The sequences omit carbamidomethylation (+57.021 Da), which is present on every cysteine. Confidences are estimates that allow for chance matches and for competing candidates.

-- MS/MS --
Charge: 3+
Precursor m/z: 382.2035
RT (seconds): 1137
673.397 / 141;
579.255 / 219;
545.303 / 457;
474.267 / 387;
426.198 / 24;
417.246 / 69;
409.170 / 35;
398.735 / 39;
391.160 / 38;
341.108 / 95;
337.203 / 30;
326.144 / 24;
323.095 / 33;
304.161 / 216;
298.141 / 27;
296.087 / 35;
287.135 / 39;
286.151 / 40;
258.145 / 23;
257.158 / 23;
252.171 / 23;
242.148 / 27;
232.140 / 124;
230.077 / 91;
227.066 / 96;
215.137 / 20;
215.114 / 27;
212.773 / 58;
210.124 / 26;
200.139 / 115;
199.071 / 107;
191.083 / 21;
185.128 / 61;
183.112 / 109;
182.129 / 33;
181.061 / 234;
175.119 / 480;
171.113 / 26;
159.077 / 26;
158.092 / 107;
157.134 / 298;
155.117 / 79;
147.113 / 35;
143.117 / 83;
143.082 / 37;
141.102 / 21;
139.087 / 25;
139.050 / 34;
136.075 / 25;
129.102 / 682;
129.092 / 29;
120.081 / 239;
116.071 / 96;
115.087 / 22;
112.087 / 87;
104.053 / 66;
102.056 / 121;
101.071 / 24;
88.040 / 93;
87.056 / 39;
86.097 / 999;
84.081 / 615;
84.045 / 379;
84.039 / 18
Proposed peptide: EDNIKAGLER [99%]
Modifications: none; Elemental formula: C47H81N15O18; Explained intensity: 61%; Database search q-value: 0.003; Protein: Fumarate hydratase class II (fumC, N0B8T4)
Assignments:
| m/z | ion |
|---|---|
| 84.045 | imm. E-H2O |
| 84.081 | imm. K-NH3 |
| 86.097 | imm. L/I |
| 87.056 | imm. N |
| 88.040 | imm. D |
| 102.056 | a1 |
| 112.087 | imm. R-NH3 |
| 143.117 | GL-CO internal |
| 158.092 | y1-NH3 |
| 171.113 | GL internal |
| 175.119 | y1 |
| 200.139 | KA internal |
| 227.066 | b2-H2O |
| 230.077 | DN internal |
| 242.148 | AGL internal |
| 257.158 | KAG internal |
| 286.151 | y2-H2O |
| 287.135 | y2-NH3 |
| 304.161 | y2 |
| 337.203 | y6++ |
| 341.108 | b3-H2O |
| 417.246 | y3 |
| 474.267 | y4 |
| 545.303 | y5 |
| 673.397 | y6 |

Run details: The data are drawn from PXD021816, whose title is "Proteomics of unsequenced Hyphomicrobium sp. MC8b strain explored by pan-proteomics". The biological material was derived from Hyphomicrobium sp. MC8b. The sample: strain: MC8b; material: cells; medium: mineral minimal medium; time: exponential phase; genome: PRJEB40967. Digested with trypsin. Run on Q Exactive HF.